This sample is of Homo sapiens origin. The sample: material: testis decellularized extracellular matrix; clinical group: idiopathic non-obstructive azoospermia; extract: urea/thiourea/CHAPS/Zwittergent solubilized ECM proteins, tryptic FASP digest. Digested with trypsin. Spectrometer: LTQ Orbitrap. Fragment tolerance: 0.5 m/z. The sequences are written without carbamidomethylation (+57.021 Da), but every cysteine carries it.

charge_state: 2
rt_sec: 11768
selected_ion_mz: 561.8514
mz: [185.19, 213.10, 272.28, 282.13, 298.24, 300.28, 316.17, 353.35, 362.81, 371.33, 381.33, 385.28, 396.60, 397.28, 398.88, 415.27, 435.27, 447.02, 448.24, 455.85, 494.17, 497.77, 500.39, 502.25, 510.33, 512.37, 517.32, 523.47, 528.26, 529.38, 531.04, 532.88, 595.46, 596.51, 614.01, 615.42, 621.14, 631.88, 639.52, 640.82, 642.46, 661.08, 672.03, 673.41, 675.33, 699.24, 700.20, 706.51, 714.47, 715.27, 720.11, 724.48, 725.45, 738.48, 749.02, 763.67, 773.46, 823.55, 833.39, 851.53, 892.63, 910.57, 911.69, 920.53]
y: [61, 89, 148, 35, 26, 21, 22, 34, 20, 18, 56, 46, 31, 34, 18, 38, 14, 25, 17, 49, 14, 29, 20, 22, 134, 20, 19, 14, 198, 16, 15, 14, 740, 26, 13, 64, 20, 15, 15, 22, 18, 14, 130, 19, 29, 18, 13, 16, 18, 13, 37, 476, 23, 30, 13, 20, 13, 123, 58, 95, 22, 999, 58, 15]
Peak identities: y3 +LPR at 385.28, y5 +PL at 595.46, y5²⁺ at 298.24, y6 +E at 724.48, y7 +V at 823.55, y8 +S at 910.57, y8²⁺ at 455.85, b2 +VI at 213.10, b3 +S at 300.28, b5 +VE at 528.26, b7 +PL at 738.48, b8 +L at 851.53, y8-H2O at 892.63, b3-H2O at 282.13, b4-H2O at 381.33, b5-H2O at 510.33, a2 at 185.19, a3 or y2 at 272.28, b5+i at 529.38, y5+i at 596.51, y6+i at 725.45, y8+i at 911.69
Putative peptide: VISVEPLLPR
Probability correct: 99%
Close rivals: none found
Formula: C52H91N13O14; Error: +6.6 ppm; Backbone bonds with an ion: 6 of 9; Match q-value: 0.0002; Source protein: Acrosomal protein KIAA1210 (KIAA1210, Q9ULL0); Protein's organism: Homo sapiens; Order not fixed by the main ion series: V1-I2, P6-L7, P9-R10